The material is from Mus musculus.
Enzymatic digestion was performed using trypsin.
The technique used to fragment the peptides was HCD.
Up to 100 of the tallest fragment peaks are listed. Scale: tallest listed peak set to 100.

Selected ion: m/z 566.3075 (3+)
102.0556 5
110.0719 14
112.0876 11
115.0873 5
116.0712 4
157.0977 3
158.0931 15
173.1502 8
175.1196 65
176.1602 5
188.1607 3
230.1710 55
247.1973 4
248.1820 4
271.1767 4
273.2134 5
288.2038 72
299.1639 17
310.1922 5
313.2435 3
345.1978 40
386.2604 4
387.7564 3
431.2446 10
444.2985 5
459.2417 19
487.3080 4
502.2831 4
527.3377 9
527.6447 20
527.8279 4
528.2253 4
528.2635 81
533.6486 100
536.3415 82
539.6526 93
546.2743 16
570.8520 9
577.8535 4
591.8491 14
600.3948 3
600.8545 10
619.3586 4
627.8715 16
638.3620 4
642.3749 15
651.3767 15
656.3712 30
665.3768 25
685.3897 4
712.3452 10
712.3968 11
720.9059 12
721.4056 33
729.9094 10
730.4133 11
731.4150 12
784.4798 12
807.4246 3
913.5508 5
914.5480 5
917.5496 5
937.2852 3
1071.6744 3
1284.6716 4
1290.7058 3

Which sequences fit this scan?
1) [TMT6plex]-DNS[Phospho]PSLK[TMT6plex]EIR [highly likely]
2) [TMT6plex]-DNSPS[Phospho]LK[TMT6plex]EIR [less likely]

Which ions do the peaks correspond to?
533.6486 [precursor-H3PO4+++], 536.3415 [y7++], 528.2635 [b3-H3PO4], 288.2038 [y2], 175.1196 [y1], 230.1710 [intact tag], 345.1978 [b1], 656.3712 [b8-H3PO4++], 459.2417 [b2], 627.8715 [y9-H3PO4++], 158.0931 [y1-NH3], 591.8491 [b7-H3PO4++], 784.4798 [internal-PSLK[TMT6plex]E], 112.0876 [immonium R-NH3], 712.3452 [b5-H3PO4], 431.2446 [a2], 570.8520 [y8-H3PO4++], 527.3377 [y7-H2O++], 102.0556 [immonium E], 444.2985 [y5++], 271.1767 [y2-NH3], 527.8279 [y7-NH3++], 487.3080 [internal-K[TMT6plex]E], 600.3948 [internal-LK[TMT6plex]E], 387.7564 [y4++], 1071.6744 [y7]

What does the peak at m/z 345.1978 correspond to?
m/z 345.1978 is labelled b1, which refers to the first residue (D), charge 1+.

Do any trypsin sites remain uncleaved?
No cut occurred after K7, so the count is 1.